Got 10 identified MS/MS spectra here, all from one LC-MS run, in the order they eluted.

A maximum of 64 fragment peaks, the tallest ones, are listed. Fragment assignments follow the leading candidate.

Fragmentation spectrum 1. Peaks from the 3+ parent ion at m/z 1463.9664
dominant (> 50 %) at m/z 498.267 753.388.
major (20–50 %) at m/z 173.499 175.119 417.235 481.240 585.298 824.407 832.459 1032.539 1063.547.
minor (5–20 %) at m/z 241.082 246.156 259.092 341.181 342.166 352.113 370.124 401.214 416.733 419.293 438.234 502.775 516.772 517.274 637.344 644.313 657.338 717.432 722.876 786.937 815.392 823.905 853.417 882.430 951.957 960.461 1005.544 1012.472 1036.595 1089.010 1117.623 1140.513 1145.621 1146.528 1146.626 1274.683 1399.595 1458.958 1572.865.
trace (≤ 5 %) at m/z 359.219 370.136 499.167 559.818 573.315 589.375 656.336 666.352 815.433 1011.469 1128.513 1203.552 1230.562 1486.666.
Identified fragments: 498.267 = y(4), 753.388 = y(7), 824.407 = b(12)++ isotope, 585.298 = y(5), 832.459 = b(4), 175.119 = y(1), 1032.539 = b(6), 481.240 = y(4)-NH3, 882.430 = y(8), 517.274 = b(6)++ isotope, 516.772 = b(6)++, 823.905 = b(12)++, 416.733 = b(4)++, 722.876 = b(10)++, 401.214 = y(3), 815.392 = b(12)-NH3++, 259.092 = internal EE, 241.082 = internal EE-H2O, 637.344 = b(8)++, 1140.513 = y(10), 1117.623 = a(7), 1145.621 = b(7), 1012.472 = y(9) isotope, 657.338 = b(9)-NH3++, 717.432 = b(3), 573.315 = b(7)++, 815.433 = b(4)-NH3, 1011.469 = y(9), 359.219 = b(3)++, 589.375 = b(2), 656.336 = y(6)
Match: [TMTpro]-RQQDAEIQGNSDGSQAGEDNAEEEEEEEEEPASPPER (0.90)
PTMs: a TMTpro tag on the N-terminus | Chemical formula: C168[13C]7H270N50[15N]2O80 | Error: -1.4 ppm | Protein's organism: Rattus norvegicus | Neutral mass: 4388.877 Da

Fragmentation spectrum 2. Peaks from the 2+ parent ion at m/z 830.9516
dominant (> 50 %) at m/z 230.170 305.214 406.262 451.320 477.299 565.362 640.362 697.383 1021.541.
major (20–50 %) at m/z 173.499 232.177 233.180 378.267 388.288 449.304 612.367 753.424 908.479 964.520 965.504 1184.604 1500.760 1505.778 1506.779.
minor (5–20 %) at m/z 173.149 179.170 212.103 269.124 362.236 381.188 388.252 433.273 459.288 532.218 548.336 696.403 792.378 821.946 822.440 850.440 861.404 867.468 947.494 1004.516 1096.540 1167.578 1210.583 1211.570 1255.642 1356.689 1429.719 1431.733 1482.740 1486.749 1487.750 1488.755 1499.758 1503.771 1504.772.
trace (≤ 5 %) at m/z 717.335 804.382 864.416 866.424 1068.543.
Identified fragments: 406.262 = b(1), 477.299 = b(2), 640.362 = b(3), 1021.541 = y(7), 305.214 = whole tag, 451.320 = y(1), 697.383 = b(4), 565.362 = y(2), 964.520 = y(6), 753.424 = y(4), 612.367 = a(3), 1184.604 = y(8), 378.267 = a(1), 449.304 = a(2), 965.504 = b(7), 908.479 = b(6), 1255.642 = y(9), 1096.540 = b(8), 696.403 = y(3), 1210.583 = b(9), 459.288 = b(2)-H2O, 822.440 = parent-NH3++, 1004.516 = y(7)-NH3, 867.468 = y(5), 269.124 = internal GPN, 947.494 = b(7)-H2O, 212.103 = internal PN, 548.336 = y(2)-NH3, 1167.578 = y(8)-NH3, 850.440 = y(5)-NH3, 821.946 = parent-H2O++, 1068.543 = a(8)
Match: [TMTpro]-TAYGPNGMNK[TMTpro] (0.99)
PTMs: a TMTpro tag on the N-terminus and a TMTpro tag on K10 | Chemical formula: C60[13C]14H119N15[15N]4O21S | Error: -0.8 ppm | Protein's organism: Rattus norvegicus | Neutral mass: 1659.889 Da

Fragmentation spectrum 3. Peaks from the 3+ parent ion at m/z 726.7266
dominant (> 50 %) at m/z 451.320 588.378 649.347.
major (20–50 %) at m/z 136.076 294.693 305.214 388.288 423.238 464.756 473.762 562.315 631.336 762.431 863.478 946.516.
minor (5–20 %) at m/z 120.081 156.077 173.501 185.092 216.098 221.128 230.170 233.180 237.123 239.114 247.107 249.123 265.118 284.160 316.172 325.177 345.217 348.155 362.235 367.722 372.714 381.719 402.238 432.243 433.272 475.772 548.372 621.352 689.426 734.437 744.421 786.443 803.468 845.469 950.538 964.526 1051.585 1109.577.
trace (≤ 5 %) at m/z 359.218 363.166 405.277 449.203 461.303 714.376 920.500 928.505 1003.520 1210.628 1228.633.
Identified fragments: 451.320 = y(1), 649.347 = b(4), 588.378 = y(2), 762.431 = b(5), 294.693 = y(2)++, 136.076 = Imm-Y, 562.315 = b(3), 305.214 = whole tag, 946.516 = b(7)-H2O, 631.336 = b(4)-H2O, 863.478 = b(6), 689.426 = y(3), 845.469 = b(6)-H2O, 120.081 = Imm-F, 803.468 = y(4), 433.272 = b(2), 964.526 = b(7), 237.123 = internal TY-CO, 362.235 = b(1), 265.118 = internal TY, 345.217 = y(3)++, 734.437 = a(5), 1051.585 = y(6), 744.421 = b(5)-H2O, 950.538 = y(5), 475.772 = y(5)++, 786.443 = y(4)-NH3, 221.128 = internal TF-CO, 247.107 = internal TY-H2O, 239.114 = internal TH, 1109.577 = b(8)-H2O, 402.238 = y(4)++, 249.123 = internal TF, 621.352 = a(4), 216.098 = internal NT, 363.166 = internal TFN, 405.277 = a(2), 1228.633 = b(9), 1210.628 = b(9)-H2O
Match: [TMTpro]-GAESITTYTFNTHK[TMTpro] (0.99)
PTMs: a TMTpro tag on the N-terminus and a TMTpro tag on K14 | Chemical formula: C85[13C]14H154N20[15N]4O30 | Error: -1.6 ppm | Protein's organism: Rattus norvegicus | Neutral mass: 2177.158 Da

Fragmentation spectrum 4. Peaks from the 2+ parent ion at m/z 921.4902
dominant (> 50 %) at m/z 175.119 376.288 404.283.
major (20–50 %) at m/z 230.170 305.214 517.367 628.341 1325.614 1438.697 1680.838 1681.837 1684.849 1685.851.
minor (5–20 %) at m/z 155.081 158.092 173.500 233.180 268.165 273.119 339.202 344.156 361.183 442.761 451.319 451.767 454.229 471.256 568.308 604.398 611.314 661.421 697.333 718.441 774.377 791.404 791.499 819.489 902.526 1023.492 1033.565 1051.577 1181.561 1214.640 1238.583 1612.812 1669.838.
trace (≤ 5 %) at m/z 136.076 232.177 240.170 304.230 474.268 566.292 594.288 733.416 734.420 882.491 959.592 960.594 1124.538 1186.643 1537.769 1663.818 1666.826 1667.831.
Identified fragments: 175.119 = y(1), 305.214 = whole tag, 628.341 = y(6), 611.314 = y(6)-NH3, 1051.577 = b(8), 454.229 = internal PGIAD, 1214.640 = b(9), 268.165 = internal PGI, 791.404 = y(7), 339.202 = internal PGIA, 158.092 = y(1)-NH3, 791.499 = a(6), 819.489 = b(6), 1023.492 = y(9), 902.526 = b(7)-H2O, 361.183 = y(3), 774.377 = y(7)-NH3, 273.119 = y(2)-NH3, 344.156 = y(3)-NH3, 1033.565 = b(8)-H2O, 136.076 = Imm-Y, 474.268 = y(4), 1186.643 = a(9)
Match: [TMTpro]-LLSGGSTMYPGIADR (0.90)
PTMs: a TMTpro tag on the N-terminus | Chemical formula: C74[13C]7H133N19[15N]2O25S | Error: -1.0 ppm | Protein's organism: Rattus norvegicus | Neutral mass: 1840.966 Da

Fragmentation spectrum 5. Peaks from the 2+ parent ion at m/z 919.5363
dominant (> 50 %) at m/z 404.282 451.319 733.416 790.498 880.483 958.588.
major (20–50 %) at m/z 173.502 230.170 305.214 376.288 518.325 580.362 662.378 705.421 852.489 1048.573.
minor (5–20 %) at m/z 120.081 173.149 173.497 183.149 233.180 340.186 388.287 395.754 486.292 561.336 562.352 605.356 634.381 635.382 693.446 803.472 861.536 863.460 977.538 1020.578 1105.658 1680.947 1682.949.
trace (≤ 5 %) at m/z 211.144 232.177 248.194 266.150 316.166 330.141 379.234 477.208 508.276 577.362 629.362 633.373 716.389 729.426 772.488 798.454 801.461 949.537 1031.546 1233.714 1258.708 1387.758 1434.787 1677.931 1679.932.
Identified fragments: 790.498 = y(4), 880.483 = b(6), 958.588 = y(6), 733.416 = b(5), 404.282 = b(1), 451.319 = y(1), 305.214 = whole tag, 580.362 = y(2), 662.378 = b(4), 376.288 = a(1), 852.489 = a(6), 518.325 = b(2), 1048.573 = b(8), 705.421 = a(5), 605.356 = b(3), 1105.658 = y(7), 340.186 = internal PIE, 861.536 = y(5), 1020.578 = a(8), 977.538 = b(7), 183.149 = internal PI-CO, 562.352 = y(2)-H2O, 693.446 = y(3), 863.460 = b(6)-NH3, 634.381 = a(4), 120.081 = Imm-F, 772.488 = y(4)-H2O, 330.141 = internal NSGA, 266.150 = internal PAP, 316.166 = internal AFP, 716.389 = b(5)-NH3, 1258.708 = b(10), 211.144 = internal PI, 508.276 = internal PAPIE, 577.362 = a(3), 1387.758 = b(11), 1233.714 = y(9), 1434.787 = y(11), 949.537 = a(7), 1031.546 = b(8)-NH3, 379.234 = internal PAPI
Match: [TMTpro]-VNSGAFPAPIEK[TMTpro] (0.99)
PTMs: a TMTpro tag on the N-terminus and a TMTpro tag on K12 | Chemical formula: C72[13C]14H138N16[15N]4O23 | Error: -0.8 ppm | Neutral mass: 1837.058 Da

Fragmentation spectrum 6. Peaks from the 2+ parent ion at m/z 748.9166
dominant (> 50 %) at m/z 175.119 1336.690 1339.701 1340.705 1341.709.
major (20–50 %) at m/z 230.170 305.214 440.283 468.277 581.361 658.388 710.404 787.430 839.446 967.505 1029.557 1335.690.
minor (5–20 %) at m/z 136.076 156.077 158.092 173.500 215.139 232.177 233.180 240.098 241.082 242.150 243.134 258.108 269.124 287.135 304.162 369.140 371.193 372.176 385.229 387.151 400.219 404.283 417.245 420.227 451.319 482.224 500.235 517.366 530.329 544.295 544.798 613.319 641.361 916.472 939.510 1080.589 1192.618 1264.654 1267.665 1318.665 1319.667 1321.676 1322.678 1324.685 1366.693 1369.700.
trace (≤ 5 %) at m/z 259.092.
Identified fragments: 175.119 = y(1), 468.277 = b(1), 658.388 = y(5), 710.404 = b(3), 967.505 = b(5), 787.430 = y(6), 581.361 = b(2), 839.446 = b(4), 440.283 = a(1), 1029.557 = y(8), 305.214 = whole tag, 243.134 = internal IE, 916.472 = y(7), 1080.589 = b(6), 530.329 = y(4), 500.235 = internal IEEQ, 387.151 = internal EEQ, 417.245 = y(3), 158.092 = y(1)-NH3, 400.219 = y(3)-NH3, 369.140 = internal EEQ-H2O, 258.108 = internal EQ, 287.135 = y(2)-NH3, 372.176 = internal IEE, 241.082 = internal EE-H2O, 304.162 = y(2), 641.361 = y(5)-NH3, 136.076 = Imm-Y, 240.098 = internal EQ-H2O, 371.193 = internal EQL, 242.150 = internal QL, 215.139 = internal IE-CO, 939.510 = a(5), 259.092 = internal EE
Match: [TMTpro]-YIEEQLLER (0.99)
PTMs: a TMTpro tag on the N-terminus | Chemical formula: C61[13C]7H110N14[15N]2O21 | Error: -1.4 ppm | Protein's organism: Rattus norvegicus | Neutral mass: 1495.819 Da

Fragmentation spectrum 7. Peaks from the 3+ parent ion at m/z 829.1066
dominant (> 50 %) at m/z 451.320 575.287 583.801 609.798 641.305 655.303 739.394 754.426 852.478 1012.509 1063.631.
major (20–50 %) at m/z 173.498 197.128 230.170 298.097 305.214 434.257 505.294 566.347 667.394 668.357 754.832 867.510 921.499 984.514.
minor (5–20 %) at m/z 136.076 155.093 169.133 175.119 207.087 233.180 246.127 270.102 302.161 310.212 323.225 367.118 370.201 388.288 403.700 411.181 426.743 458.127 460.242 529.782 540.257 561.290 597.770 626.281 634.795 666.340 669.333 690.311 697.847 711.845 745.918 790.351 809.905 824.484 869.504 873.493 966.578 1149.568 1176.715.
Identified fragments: 739.394 = b(4), 852.478 = b(5), 1012.509 = b(6), 1063.631 = y(7), 451.320 = y(1), 655.303 = b(8)++, 754.426 = y(4), 575.287 = b(7)++, 668.357 = b(3), 867.510 = y(5), 298.097 = internal C[Carbamidomethyl]H, 667.394 = y(3), 984.514 = a(6), 434.257 = b(1), 566.347 = y(2), 305.214 = whole tag, 197.128 = internal PV, 505.294 = b(2), 711.845 = b(9)++, 169.133 = internal PV-CO, 270.102 = internal C[Carbamidomethyl]H-CO, 458.127 = internal C[Carbamidomethyl]HC[Carbamidomethyl], 1149.568 = b(7), 966.578 = y(6), 1176.715 = y(8), 310.212 = internal LPV, 136.076 = Imm-Y, 809.905 = b(11)++, 411.181 = internal LC[Carbamidomethyl]H, 824.484 = a(5)
Match: [TMTpro]-EAYALC[Carbamidomethyl]HC[Carbamidomethyl]LPVLSTDK[TMTpro] (0.99)
PTMs: a TMTpro tag on the N-terminus, carbamidomethylation on C6, carbamidomethylation on C8 and a TMTpro tag on K16 | Chemical formula: C97[13C]14H179N23[15N]4O32S2 | Error: -0.9 ppm | Neutral mass: 2484.298 Da

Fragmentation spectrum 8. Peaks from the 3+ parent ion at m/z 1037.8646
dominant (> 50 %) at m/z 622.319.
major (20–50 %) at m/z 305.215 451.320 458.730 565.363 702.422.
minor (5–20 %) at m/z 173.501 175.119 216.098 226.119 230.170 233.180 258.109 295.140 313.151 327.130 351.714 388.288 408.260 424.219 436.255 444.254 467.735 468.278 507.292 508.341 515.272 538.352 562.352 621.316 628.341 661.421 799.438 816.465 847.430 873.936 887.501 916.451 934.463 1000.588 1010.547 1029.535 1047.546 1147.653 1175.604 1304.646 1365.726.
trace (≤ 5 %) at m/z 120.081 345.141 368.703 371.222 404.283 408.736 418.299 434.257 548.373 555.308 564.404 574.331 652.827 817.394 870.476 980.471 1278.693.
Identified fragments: 622.319 = b(3), 451.320 = y(1), 565.363 = y(2), 305.215 = whole tag, 702.422 = y(3), 887.501 = y(5), 934.463 = b(6), 436.255 = b(1), 916.451 = b(6)-H2O, 847.430 = b(5), 1047.546 = b(7), 816.465 = y(4), 1175.604 = b(8), 507.292 = b(2), 1029.535 = b(7)-H2O, 258.109 = internal QE, 226.119 = internal PQ, 1000.588 = y(6), 1304.646 = b(9), 408.260 = a(1), 1147.653 = y(7), 1365.726 = y(9), 444.254 = y(5)++, 216.098 = internal QS, 295.140 = internal PQS-H2O, 327.130 = internal QES-H2O, 313.151 = internal PQS, 351.714 = y(3)++, 799.438 = y(4)-NH3, 120.081 = Imm-F, 870.476 = y(5)-NH3, 574.331 = y(7)++, 408.736 = y(4)++, 345.141 = internal QES, 1278.693 = y(8)
Match: [TMTpro]-MADPQSIQESQNLSMFLANHNK[TMTpro] (0.99)
PTMs: a TMTpro tag on the N-terminus and a TMTpro tag on K22 | Chemical formula: C121[13C]14H217N33[15N]4O42S2 | Error: -1.8 ppm | Neutral mass: 3110.572 Da

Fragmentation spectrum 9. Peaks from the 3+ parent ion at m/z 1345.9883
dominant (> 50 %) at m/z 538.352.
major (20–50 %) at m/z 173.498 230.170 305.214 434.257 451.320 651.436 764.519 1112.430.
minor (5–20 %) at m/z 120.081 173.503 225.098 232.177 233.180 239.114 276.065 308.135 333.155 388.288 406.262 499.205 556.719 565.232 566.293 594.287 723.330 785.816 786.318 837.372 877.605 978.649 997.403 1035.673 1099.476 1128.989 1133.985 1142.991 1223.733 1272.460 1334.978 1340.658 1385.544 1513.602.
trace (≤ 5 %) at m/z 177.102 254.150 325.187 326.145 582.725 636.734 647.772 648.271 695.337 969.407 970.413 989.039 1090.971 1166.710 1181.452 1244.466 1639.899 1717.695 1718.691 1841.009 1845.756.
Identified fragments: 538.352 = y(2), 651.436 = y(3), 434.257 = b(1), 451.320 = y(1), 764.519 = y(4), 305.214 = whole tag, 1112.430 = b(6), 723.330 = b(3), 837.372 = b(4), 1035.673 = y(7), 594.287 = b(2), 1272.460 = b(7), 239.114 = internal TH, 877.605 = y(5), 1385.544 = b(8), 225.098 = internal HS, 1513.602 = b(9), 997.403 = b(5), 1223.733 = y(9), 333.155 = internal QGF, 566.293 = a(2), 1133.985 = b(16)-NH3++, 406.262 = a(1), 120.081 = Imm-F, 276.065 = internal C[Carbamidomethyl]D, 308.135 = internal THS-H2O, 978.649 = y(6), 1639.899 = y(15), 695.337 = a(3), 1718.691 = b(11) isotope, 989.039 = y(18)++, 970.413 = a(5) isotope, 326.145 = internal THS, 969.407 = a(5), 1244.466 = a(7), 1845.756 = b(12), 1717.695 = b(11), 1166.710 = y(8)
Match: [TMTpro]-EC[Carbamidomethyl]ENC[Carbamidomethyl]DC[Carbamidomethyl]LQGFQLTHSLGGGTGSGMGTLLISK[TMTpro] (0.99)
PTMs: a TMTpro tag on the N-terminus, carbamidomethylation on C2, carbamidomethylation on C5, carbamidomethylation on C7 and a TMTpro tag on K32 | Chemical formula: C156[13C]14H277N43[15N]4O57S4 | Error: -0.6 ppm | Protein's organism: Rattus norvegicus | Neutral mass: 4034.943 Da

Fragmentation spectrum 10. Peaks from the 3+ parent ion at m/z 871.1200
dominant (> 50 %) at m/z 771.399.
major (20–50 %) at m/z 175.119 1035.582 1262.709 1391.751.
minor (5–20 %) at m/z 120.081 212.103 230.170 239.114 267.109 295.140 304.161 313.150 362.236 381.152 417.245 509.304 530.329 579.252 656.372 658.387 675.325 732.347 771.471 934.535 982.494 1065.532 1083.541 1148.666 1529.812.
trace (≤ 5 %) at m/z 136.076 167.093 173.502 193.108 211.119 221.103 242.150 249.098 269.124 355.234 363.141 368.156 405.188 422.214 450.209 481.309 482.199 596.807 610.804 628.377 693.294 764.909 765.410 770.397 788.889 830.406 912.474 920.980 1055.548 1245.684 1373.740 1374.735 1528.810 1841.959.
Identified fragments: 771.399 = b(4), 175.119 = y(1), 1262.709 = y(10), 1035.582 = y(8), 1391.751 = y(11), 509.304 = b(2), 934.535 = y(7), 212.103 = internal PN, 239.114 = internal TH, 656.372 = b(3), 1148.666 = y(9), 771.471 = y(6), 362.236 = b(1), 313.150 = internal PNT, 267.109 = internal HE, 732.347 = b(10)++, 658.387 = y(5), 982.494 = b(6), 1083.541 = b(7), 675.325 = b(9)++, 417.245 = y(3), 381.152 = internal HEN, 530.329 = y(4), 120.081 = Imm-F, 304.161 = y(2), 1065.532 = b(7)-H2O, 295.140 = internal PNT-H2O, 1529.812 = y(12) isotope, 579.252 = internal PNTHE, 242.150 = internal LQ, 481.309 = a(2), 628.377 = a(3), 211.119 = internal TH-CO, 610.804 = b(8)++, 1528.810 = y(12), 920.980 = y(15)++, 1245.684 = y(10)-NH3, 368.156 = internal THE, 221.103 = internal TH-H2O, 693.294 = internal PNTHEN, 363.141 = internal HEN-H2O, 830.406 = b(12)-H2O++, 355.234 = internal LQL, 249.098 = internal HE-H2O, 1374.735 = y(11)-NH3, 912.474 = y(15)-NH3++, 450.209 = internal PNTH, 765.410 = y(12)++ isotope, 764.909 = y(12)++, 1373.740 = y(11)-H2O, 482.199 = internal NTHE, 136.076 = Imm-Y, 1055.548 = a(7), 788.889 = b(11)++
Match: [TMTpro]-GFFDPNTHENLTYLQLLER (0.99)
PTMs: a TMTpro tag on the N-terminus | Chemical formula: C113[13C]7H180N28[15N]2O35 | Error: -0.8 ppm | Neutral mass: 2610.338 Da

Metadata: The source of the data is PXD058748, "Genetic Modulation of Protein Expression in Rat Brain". Organism: Rattus norvegicus. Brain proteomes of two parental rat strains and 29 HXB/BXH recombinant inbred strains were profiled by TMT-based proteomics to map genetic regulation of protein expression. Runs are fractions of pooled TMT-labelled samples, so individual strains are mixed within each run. The sample: material: whole brain. Peptides were produced with trypsin as the protease. For these measurements the instrument was Orbitrap Fusion and fragmentation was done by HCD.